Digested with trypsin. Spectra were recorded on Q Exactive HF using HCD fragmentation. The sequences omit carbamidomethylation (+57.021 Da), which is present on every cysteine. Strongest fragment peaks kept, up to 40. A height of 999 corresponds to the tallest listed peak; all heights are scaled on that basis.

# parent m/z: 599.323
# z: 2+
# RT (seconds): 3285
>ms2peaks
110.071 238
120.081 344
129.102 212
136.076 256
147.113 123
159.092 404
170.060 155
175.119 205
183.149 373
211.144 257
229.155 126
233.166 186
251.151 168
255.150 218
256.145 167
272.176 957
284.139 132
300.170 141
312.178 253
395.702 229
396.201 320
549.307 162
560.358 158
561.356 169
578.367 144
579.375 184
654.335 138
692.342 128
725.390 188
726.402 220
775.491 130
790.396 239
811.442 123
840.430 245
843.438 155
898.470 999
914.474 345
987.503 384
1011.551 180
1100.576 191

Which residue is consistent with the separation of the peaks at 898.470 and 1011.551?
The match is leucine or isoleucine (L/I): gap 113.081, residue mass 113.084.

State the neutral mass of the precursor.
Evaluating 2 × (m/z − 1.00728) gives 1196.631 Da.

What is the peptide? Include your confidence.
WISYVMGLTK (prob. 99%)

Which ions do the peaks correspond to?
y1-H2O = 129.102 | imm(Y) = 136.076 | y1 = 147.113 | imm(W) = 159.092 | a2 = 272.176 | b2 = 300.170 | y5 = 549.307 | y7 = 811.442 | y8 = 898.470 | y9 = 1011.551

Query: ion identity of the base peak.
The identity of the m/z 898.470 peak is y8: the last 8 residues (SYVMGLTK), charge 1+.

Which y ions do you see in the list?
y1, y5, y7, y8 and y9.